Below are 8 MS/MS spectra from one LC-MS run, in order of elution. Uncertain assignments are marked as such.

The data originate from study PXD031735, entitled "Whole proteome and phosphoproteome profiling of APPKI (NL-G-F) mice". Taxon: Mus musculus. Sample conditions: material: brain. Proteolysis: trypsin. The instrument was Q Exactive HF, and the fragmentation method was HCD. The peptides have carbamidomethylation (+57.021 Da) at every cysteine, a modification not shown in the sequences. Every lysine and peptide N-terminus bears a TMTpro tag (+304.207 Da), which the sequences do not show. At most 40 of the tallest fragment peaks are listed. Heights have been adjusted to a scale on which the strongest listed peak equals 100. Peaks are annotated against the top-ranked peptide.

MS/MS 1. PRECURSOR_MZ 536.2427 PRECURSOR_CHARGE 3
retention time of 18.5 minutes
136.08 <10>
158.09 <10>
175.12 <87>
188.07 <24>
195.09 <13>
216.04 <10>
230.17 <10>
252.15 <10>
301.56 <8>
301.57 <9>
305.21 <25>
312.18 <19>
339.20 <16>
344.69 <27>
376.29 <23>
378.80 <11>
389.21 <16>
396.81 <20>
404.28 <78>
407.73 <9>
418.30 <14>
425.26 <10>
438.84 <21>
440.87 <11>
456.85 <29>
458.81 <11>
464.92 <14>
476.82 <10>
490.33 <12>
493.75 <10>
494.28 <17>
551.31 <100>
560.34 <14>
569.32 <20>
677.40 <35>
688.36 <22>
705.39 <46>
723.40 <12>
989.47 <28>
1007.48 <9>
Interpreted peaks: imm Y at 136.08; y1-NH3 at 158.09; y1 at 175.12; int. HG at 195.09; cleaved tag at 305.21; y2 at 312.18; y6-H3PO4^2 at 344.69; a1 at 376.29; b1 at 404.28; y3 at 425.26; y4-H3PO4 at 494.28; y5-H3PO4 at 551.31; b3-H3PO4 at 560.34; y6-H3PO4 at 688.36; b4-H3PO4 at 723.40
ID: VSS[+79.9663]YHGS[+79.9663]LHR
Conf.: likely
Other contenders: VS[+79.9663]SYHGS[+79.9663]LHR, unlikely
Too few site-determining ions to place the modification firmly.
Species: Mus musculus

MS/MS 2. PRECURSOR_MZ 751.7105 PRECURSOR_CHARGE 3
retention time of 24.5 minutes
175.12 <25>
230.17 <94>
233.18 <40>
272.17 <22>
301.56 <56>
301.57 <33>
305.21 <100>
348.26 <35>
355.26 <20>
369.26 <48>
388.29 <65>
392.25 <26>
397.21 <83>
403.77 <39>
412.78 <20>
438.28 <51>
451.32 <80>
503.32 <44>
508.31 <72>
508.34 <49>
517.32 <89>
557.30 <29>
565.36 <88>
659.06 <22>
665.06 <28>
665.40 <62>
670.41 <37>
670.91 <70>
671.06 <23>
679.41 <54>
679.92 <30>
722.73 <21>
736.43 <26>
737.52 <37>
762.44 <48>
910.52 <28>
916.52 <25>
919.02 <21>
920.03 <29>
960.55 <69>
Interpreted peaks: cleaved tag at 305.21; b1^2 at 369.26; b2-H2O^2 at 403.77; b2^2 at 412.78; y1 at 451.32; y2 at 508.34; y3 at 565.36; y4 at 679.41; b1 at 737.52; y5-CH4SO at 762.44; y7-CH4SO at 960.55
ID: KSS[+79.9663]GT[+79.9663]PTM[+15.9949]NGGK
Conf.: unlikely
Other contenders: KS[+79.9663]SGT[+79.9663]PTM[+15.9949]NGGK, unlikely; KSSGT[+79.9663]PT[+79.9663]M[+15.9949]NGGK, unlikely; KS[+79.9663]S[+79.9663]GTPTM[+15.9949]NGGK, unlikely
Too few site-determining ions to place the modification firmly.
Species: Mus musculus

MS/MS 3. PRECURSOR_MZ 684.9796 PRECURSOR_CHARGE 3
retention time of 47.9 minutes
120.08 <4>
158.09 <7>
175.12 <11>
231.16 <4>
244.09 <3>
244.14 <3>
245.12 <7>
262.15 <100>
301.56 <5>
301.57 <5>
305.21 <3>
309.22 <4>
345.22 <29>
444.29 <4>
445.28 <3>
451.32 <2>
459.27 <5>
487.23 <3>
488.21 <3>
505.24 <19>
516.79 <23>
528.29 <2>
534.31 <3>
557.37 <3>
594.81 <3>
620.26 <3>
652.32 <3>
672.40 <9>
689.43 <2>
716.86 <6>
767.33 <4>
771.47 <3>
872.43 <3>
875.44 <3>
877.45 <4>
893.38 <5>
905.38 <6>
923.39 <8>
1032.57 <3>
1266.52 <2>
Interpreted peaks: imm F at 120.08; y1-NH3 at 158.09; y1 at 175.12; b1^2 at 231.16; int. DQ at 244.09; y2-H2O at 244.14; y2-NH3 at 245.12; y2 at 262.15; cleaved tag at 305.21; b3^2 at 345.22; b5^2 at 459.27; y4-H2O at 487.23; y4-NH3 at 488.21; y4 at 505.24; b6^2 at 516.79; b2-NH3 at 557.37; b8-H3PO4^2 at 594.81; y5 at 620.26; prec-H3PO4^3 at 652.32; b3-NH3 at 672.40; b3 at 689.43; y6 at 767.33; b4-NH3 at 771.47; y8-H3PO4 at 923.39; b6 at 1032.57; y11-H3PO4 at 1266.52
ID: RLDVEDSS[+79.9663]FDQDSR
Conf.: possible
Other contenders: RLDVEDS[+79.9663]SFDQDSR, unlikely
Too few site-determining ions to place the modification firmly.
Species: Mus musculus

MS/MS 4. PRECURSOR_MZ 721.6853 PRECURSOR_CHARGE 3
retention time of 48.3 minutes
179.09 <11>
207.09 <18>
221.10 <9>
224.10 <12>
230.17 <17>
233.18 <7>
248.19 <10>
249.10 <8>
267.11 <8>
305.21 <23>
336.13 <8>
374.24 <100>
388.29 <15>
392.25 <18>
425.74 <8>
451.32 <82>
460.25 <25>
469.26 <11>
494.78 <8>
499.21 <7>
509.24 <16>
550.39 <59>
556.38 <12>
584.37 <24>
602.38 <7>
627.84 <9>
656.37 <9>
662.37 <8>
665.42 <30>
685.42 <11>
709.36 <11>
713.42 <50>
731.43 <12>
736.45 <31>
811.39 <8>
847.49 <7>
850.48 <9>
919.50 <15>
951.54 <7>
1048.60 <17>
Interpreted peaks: int. EH-H2O at 249.10; int. EH at 267.11; cleaved tag at 305.21; b5-H3PO4^2 at 425.74; y1 at 451.32; int. PSQAD at 499.21; b6-H3PO4^2 at 509.24; y2 at 550.39; b3-H3PO4 at 584.37; y9-H3PO4^2 at 627.84; y3 at 665.42; b4-H3PO4 at 713.42; y4 at 736.45; b4 at 811.39; y5-NH3 at 847.49; b5-H3PO4 at 850.48; y6 at 951.54; y7 at 1048.60
ID: S[+79.9663]PLEHS[+79.9663]PSQADVK
Conf.: confident
PTMs: phosphorylation on S1 and phosphorylation on S6
Theoretical neutral mass: 2162.0307 Da
Precursor mass error: +1.6 ppm
Bonds covered: 7 of 12
Species: Mus musculus

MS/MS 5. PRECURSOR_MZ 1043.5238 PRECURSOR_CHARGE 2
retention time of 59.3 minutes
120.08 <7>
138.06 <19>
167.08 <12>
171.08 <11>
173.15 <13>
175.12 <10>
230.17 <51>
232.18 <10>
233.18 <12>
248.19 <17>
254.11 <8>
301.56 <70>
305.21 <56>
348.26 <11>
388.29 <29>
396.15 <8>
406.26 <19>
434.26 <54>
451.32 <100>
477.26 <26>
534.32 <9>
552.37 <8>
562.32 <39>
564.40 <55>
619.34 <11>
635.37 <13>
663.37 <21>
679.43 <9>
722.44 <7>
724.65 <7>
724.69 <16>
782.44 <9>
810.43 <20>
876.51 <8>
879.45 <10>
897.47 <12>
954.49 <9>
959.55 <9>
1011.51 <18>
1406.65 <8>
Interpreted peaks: imm F at 120.08; cleaved tag at 305.21; a1 at 406.26; b1 at 434.26; y1 at 451.32; a2 at 534.32; b2 at 562.32; y2 at 564.40; a3 at 635.37; b3 at 663.37; y3 at 679.43; a4 at 782.44; b4 at 810.43; y5-H3PO4 at 876.51; b5-H2O at 879.45; b5 at 897.47; b6 at 954.49; b7 at 1011.51; y10-NH3 at 1406.65
ID: EQTFSGGTS[+79.9663]QDIK
Conf.: probable
Other contenders: EQTFSGGT[+79.9663]SQDIK, unlikely
Too few site-determining ions to place the modification firmly.
PTMs: phosphorylation on S9
Theoretical neutral mass: 2085.0277 Da
Precursor mass error: +2.6 ppm
Bonds covered: 10 of 12
Species: Mus musculus

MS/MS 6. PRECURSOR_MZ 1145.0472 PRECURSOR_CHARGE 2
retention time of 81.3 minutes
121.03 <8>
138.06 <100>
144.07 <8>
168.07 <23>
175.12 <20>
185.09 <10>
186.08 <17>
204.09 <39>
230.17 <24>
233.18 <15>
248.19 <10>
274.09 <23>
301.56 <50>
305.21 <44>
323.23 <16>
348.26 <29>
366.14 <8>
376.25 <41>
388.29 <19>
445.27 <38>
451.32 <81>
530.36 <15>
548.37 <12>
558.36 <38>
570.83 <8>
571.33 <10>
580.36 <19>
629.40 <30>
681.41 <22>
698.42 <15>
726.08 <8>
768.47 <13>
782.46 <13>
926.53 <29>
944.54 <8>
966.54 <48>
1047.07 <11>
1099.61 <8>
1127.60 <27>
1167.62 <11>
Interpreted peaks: cleaved tag at 305.21; a1 at 348.26; b1 at 376.25; b2-H3PO4 at 445.27; y1 at 451.32; b3-H3PO4 at 558.36; y2 at 580.36; b4-H3PO4 at 629.40; y3 at 681.41; y4 at 782.46; b7-H3PO4 at 944.54; y6 at 966.54
ID: AS[+79.9663]LASLDS[+79.9663]NPSTTEK
Conf.: possible
Other contenders: AS[+79.9663]LAS[+79.9663]LDSNPSTTEK, possible
Too few site-determining ions to place the modification firmly.
Species: Mus musculus

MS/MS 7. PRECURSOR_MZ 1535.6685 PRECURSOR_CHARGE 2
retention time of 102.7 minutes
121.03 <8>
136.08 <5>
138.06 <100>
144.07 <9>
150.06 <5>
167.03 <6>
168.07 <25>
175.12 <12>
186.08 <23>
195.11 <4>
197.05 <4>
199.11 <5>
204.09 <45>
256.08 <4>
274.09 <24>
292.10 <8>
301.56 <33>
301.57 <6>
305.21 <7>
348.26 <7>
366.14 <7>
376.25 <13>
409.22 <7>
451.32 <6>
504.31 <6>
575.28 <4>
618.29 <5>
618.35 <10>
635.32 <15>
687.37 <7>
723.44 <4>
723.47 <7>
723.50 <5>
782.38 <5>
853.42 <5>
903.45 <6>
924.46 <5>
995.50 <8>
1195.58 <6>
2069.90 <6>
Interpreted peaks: imm Y at 136.08; y1 at 175.12; cleaved tag at 305.21; a1 at 348.26; b1 at 376.25; y3 at 409.22; b2 at 504.31; y5-NH3 at 618.29; b3 at 618.35; y5 at 635.32; b4-H3PO4 at 687.37; y6 at 782.38; y7 at 853.42; b6-H3PO4 at 903.45; y8 at 924.46; y9 at 995.50; y11 at 1195.58; y19 at 2069.90
ID: AQNS[+79.9663]TDSAAEEEEEAEAAAFPEAYR
Conf.: probable
Other contenders: AQNST[+79.9663]DSAAEEEEEAEAAAFPEAYR, unlikely
Too few site-determining ions to place the modification firmly.
PTMs: phosphorylation on S4
Theoretical neutral mass: 3069.3049 Da
Precursor mass error: +5.7 ppm
Bonds covered: 12 of 24
Species: Mus musculus

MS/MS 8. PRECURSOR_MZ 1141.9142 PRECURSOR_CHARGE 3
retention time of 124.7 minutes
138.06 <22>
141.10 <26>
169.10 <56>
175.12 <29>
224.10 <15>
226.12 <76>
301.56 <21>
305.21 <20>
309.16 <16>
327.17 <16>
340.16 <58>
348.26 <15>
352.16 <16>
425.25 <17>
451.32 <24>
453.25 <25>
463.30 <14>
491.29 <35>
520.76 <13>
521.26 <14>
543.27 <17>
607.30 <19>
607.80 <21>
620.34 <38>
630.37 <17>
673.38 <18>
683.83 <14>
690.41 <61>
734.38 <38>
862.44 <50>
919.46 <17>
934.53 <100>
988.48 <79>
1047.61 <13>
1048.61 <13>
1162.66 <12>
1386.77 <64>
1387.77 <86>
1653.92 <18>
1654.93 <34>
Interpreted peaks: int. AP-CO at 141.10; int. AP at 169.10; y1 at 175.12; int. PQ at 226.12; cleaved tag at 305.21; int. PQT-H2O at 309.16; int. PQT at 327.17; int. PQN at 340.16; int. PQNL at 453.25; a1 at 463.30; b1 at 491.29; b2 at 620.34; y6-NH3 at 673.38; y6 at 690.41; b3 at 734.38; b4 at 862.44; b5 at 919.46; y8 at 934.53; b6-H3PO4 at 988.48; y9 at 1047.61; y9+i at 1048.61; y12 at 1386.77; y12+i at 1387.77; y15 at 1653.92; y15+i at 1654.93
ID: WENQGS[+79.9663]PQTSLSAPAVPQNLPFPPALHR
Conf.: probable
PTMs: phosphorylation on S6
Theoretical neutral mass: 3422.7097 Da
Precursor mass error: +3.2 ppm
Bonds covered: 11 of 27